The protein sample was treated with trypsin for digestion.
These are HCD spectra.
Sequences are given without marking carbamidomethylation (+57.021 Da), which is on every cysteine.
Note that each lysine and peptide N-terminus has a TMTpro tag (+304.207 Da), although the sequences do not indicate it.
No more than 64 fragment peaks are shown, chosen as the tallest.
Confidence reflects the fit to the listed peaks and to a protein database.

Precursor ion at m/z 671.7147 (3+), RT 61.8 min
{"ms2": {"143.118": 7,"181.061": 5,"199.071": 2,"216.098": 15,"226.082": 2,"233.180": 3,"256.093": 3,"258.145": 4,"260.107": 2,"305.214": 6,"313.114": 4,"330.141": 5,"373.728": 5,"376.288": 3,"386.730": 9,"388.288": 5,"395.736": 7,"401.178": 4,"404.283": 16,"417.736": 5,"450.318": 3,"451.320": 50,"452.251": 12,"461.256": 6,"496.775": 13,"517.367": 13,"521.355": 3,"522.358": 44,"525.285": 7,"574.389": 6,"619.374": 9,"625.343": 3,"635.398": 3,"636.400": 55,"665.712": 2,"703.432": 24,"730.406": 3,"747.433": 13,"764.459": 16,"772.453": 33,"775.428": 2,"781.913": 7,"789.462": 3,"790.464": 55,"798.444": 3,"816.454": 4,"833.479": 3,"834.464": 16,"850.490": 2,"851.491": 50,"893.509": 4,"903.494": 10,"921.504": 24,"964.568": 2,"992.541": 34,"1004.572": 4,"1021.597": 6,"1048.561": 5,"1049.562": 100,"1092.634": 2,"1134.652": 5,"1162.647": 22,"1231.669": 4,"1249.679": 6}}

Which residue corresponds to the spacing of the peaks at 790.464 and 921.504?
Difference 131.040, in line with methionine (M) (residue mass 131.040).

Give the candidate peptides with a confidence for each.
VLGESMAGISQNAK - 0.99

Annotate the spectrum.
451.32: y1
522.36: y2
636.40: y3
764.46: y4
851.49: y5
964.57: y6
1021.60: y7
1092.63: y8
404.28: b1
517.37: b2
574.39: b3
703.43: b4
790.46: b5
921.50: b6
992.54: b7
1049.56: b8
1162.65: b9
1249.68: b10
619.37: y3-NH3
747.43: y4-NH3
833.48: y5-H2O
834.46: y5-NH3
417.74: y5-NH3²⁺
1004.57: y7-NH3
772.45: b5-H2O
903.49: b6-H2O
1231.67: b10-H2O
376.29: a1
893.51: a6
1134.65: a9
665.71: parent-H2O³⁺
216.10: int(SQ)
258.15: int(GIS)
260.11: int(MAG)
330.14: int(SQN)
401.18: int(SQNA)
305.21: whole tag